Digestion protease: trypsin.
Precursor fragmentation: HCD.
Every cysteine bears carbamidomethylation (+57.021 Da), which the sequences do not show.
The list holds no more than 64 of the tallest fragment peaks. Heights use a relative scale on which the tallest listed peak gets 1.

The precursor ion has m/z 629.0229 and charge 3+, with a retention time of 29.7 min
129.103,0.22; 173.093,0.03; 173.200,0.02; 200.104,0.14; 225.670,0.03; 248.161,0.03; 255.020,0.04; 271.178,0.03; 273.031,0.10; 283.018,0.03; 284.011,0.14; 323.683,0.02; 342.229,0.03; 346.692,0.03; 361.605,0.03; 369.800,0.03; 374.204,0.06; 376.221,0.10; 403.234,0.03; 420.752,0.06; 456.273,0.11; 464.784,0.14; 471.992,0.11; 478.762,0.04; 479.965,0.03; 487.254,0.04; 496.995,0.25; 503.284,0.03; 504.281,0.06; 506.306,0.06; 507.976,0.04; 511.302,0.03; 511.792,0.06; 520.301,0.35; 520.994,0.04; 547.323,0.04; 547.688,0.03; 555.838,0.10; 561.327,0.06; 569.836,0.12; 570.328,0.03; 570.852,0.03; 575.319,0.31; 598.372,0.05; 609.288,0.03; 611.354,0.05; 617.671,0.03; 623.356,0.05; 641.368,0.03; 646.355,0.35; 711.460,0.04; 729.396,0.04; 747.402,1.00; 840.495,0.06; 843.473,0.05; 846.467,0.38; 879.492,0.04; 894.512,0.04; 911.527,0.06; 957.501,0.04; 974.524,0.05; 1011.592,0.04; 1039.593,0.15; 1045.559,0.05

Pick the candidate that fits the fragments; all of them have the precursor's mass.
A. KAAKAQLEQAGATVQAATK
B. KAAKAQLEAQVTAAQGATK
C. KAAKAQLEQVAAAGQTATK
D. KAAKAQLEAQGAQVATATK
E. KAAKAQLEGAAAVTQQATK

The answer is KAAKAQLEAQVTAAQGATK, option B.

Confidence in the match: firm
Fragment assignments: 129.103 [y1-H2O], 173.093 [internal-TA], 200.104 [internal-AQ], 248.161 [y2], 271.178 [b3], 323.683 [y7^2], 374.204 [y8^2], 376.221 [y4], 420.752 [b8^2], 456.273 [b9^2], 478.762 [y10-H2O^2], 487.254 [y5-NH3], 504.281 [y5], 511.302 [b10-H2O^2], 511.792 [b10-NH3^2], 520.301 [b10^2], 561.327 [b11-NH3^2], 569.836 [b11^2], 575.319 [y6], 598.372 [b6], 611.354 [b12-H2O^2], 623.356 [p-NH3^3], 646.355 [y7], 711.460 [b7], 729.396 [y8-H2O], 747.402 [y8], 840.495 [b8], 843.473 [y17^2], 846.467 [y9], 894.512 [b9-NH3], 911.527 [b9], 957.501 [y10-NH3], 974.524 [y10], 1039.593 [b10], 1045.559 [y11]